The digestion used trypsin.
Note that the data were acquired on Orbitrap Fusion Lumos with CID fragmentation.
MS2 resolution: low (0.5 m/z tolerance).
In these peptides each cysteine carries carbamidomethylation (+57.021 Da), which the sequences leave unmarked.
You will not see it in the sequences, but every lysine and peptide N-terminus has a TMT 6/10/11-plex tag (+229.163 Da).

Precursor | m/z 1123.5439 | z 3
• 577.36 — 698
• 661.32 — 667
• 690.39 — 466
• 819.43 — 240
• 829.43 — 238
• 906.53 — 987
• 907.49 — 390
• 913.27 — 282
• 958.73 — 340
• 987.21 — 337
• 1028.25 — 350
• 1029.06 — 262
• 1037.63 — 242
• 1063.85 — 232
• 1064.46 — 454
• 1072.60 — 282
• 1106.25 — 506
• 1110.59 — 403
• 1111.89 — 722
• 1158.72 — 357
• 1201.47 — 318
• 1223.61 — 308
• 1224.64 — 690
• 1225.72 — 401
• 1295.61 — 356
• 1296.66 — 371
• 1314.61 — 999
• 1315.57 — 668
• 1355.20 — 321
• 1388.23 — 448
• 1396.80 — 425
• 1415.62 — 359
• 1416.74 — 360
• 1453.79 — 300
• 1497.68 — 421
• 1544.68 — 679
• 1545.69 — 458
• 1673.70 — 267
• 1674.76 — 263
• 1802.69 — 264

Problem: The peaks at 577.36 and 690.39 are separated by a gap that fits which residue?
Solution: gap=113.03; residue=leucine or isoleucine (L/I); residue mass=113.08

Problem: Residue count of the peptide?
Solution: It contains 28 residues.

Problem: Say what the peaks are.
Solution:
y3 577.36
b5 661.32
y4 690.39
y5 819.43
b7 829.43
y6 906.53
y6 M+1 907.49
y15++ 913.27
b16++ 958.73
b17++ 987.21
y17++ 1028.25
b18++ 1037.63
b19-H2O++ 1063.85
b9 1072.60
y8 1110.59
b21++ 1158.72
b10 1201.47
y9 1224.64
y9 M+1 1225.72
y10 1295.61
b11-H2O 1296.66
b11 1314.61
b11 M+1 1315.57
y11 or b25++ 1396.80
b12 1415.62
b12 M+1 1416.74
y12 or b26++ 1453.79
b13 1544.68
b13 M+1 1545.69
b14 1673.70
b14 M+1 1674.76

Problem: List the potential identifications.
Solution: GESASPANEEITEEQNGTANGFSEINSK (0.99)

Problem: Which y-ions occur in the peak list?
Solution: y3, y4, y5, y6, y8, y9, y10, y15 and y17.

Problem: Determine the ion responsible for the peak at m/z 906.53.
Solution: That peak, m/z 906.53, is y6: the last 6 residues (SEINSK), charge 1+.

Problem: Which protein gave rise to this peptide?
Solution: Polycomb protein SUZ12 (SUZ12, Q15022), residues 691 to 718.